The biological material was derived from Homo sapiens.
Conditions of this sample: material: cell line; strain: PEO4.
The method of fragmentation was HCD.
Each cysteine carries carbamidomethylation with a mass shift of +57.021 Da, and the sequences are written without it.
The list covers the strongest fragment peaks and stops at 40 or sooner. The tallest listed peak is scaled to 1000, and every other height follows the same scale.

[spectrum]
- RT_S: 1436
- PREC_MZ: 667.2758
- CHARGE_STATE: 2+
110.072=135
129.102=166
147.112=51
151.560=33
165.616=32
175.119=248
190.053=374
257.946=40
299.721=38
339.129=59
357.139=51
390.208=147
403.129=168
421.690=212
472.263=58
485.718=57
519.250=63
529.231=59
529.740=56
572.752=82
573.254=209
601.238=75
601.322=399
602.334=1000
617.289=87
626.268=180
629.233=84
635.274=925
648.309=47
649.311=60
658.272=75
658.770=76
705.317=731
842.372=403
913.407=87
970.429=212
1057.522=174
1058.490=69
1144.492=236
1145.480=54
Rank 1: [Acetyl]-M[Oxidation]SSGAHGEEGSAR
Chance of being right: 99%
Mods: acetylation on the N-terminus and oxidation on M1; Calculated mass: 1332.5364 Da; Mass error: +0.5 ppm; Share of listed intensity explained: 62%; Backbone bonds with an ion: 9 of 12; Organism: Homo sapiens; Residues whose order the peaks leave open: G7-E8, G10-A12
Annotated peaks: 175.119 = y1, 390.208 = y4, 519.250 = y5, 705.317 = y7, 842.372 = y8, 421.690 = y8^2, 913.407 = y9, 970.429 = y10, 485.718 = y10^2, 529.231 = y11^2, 1144.492 = y12, 572.752 = y12^2, 190.053 = b1, 629.233 = b6, 357.139 = b4-CH4SO, 403.129 = b4-H2O, 601.238 = a6, 635.274 = precursor-CH4SO^2, 658.272 = precursor-H2O^2, 110.072 = immonium H, 658.770 = precursor-H2O^2+i